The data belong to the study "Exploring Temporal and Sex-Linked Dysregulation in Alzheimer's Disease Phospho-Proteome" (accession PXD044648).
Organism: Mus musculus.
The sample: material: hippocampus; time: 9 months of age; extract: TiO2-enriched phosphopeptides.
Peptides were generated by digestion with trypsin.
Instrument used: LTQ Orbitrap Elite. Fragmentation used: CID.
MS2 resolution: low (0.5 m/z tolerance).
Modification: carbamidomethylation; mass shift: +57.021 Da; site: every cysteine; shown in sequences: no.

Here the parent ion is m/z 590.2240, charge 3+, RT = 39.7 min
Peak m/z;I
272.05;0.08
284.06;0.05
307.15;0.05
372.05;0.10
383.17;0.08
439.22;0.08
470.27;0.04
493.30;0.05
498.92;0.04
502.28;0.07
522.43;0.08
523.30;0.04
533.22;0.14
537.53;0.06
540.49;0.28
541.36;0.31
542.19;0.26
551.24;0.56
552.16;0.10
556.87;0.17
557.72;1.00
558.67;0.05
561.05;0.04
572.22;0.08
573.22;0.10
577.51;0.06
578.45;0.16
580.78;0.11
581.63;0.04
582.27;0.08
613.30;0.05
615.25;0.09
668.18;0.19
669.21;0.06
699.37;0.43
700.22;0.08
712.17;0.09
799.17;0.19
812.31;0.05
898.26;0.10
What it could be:
#1 GGQEPAGAGS[Phospho]PS[Phospho]PPEDR, probability 90%
Mods: phosphorylation on S10 and phosphorylation on S12 | Monoisotopic mass: 1767.6502 Da | Source protein: Protocadherin 1 (Pcdh1, F7BJK1) | Protein's organism: Mus musculus | Measured neutral mass: 1767.650 Da | Order not fixed by the main ion series: G1-E4, P5-A6, G7-A8, G9-S10, P11-S12, P13-R17
Fragment annotation: 272.05 is y2-H2O, 307.15 is y5++, 372.05 is b4, 439.22 is y7++, 502.28 is y9-H3PO4++, 551.24 is y9++, 557.72 is precursor-H3PO4+++, 578.45 is b13-H3PO4++ or b12++, 613.30 is y5, 615.25 is y11++, 668.18 is b8, 669.21 is b8 M+1, 699.37 is y13++